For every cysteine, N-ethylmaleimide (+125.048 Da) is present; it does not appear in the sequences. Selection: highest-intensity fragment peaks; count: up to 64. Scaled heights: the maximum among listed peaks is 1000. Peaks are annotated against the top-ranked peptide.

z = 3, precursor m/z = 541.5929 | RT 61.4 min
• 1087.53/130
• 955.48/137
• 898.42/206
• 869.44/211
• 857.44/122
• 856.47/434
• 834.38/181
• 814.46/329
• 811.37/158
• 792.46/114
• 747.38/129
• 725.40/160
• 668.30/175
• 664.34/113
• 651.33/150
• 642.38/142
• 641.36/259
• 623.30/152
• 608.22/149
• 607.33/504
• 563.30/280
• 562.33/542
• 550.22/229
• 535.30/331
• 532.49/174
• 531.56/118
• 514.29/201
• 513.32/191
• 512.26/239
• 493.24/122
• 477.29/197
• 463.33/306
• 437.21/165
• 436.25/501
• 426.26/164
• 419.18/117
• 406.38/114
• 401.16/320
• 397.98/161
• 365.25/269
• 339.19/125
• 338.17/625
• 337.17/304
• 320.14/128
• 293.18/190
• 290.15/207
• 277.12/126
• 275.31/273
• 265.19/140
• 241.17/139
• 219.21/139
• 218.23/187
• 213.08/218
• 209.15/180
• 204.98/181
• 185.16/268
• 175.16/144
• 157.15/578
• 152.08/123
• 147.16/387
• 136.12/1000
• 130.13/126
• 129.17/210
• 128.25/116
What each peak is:
175.16  y_1
338.17  y_2
550.22  y_4
607.33  y_5
811.37  y_7
406.38  y_7^2+
898.42  y_8
531.56  y_9^2+
293.18  b_2
147.16  b_2^2+
463.33  b_4
562.33  b_5
725.40  b_6
869.44  b_8
157.15  y_1-H2O
320.14  y_2-H2O
426.26  b_8-H2O^2+
152.08  a_1
265.19  a_2
136.12  imm Y
608.22  y_5 isotope
Sequences that fit:
- [+42.0106]-HIGLVYSGM[+15.9949]GPDYR	75%

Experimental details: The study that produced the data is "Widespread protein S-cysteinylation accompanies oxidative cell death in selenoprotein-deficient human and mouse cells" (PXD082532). Organisms in this study: Homo sapiens and Mus musculus. The study asks whether disrupting selenocysteine metabolism upstream of GPX4 drives oxidative cell death, measuring protein S-cysteinylation. PSTK-knockout human HT-1080 cells and Txnrd1-knockout mouse Pfa1 cells were treated with or without buthionine sulfoximine to deplete glutathione, in the presence of liproxstatin-1, and cysteinylated, NEM-capped and unmodified cysteines were quantified in the same run. Recorded for this sample: extract: in-gel tryptic digest. Protease for the digest: trypsin. Fragment spectra were generated by HCD and measured on Orbitrap Fusion Lumos. MS2 resolution: low (0.5 m/z tolerance).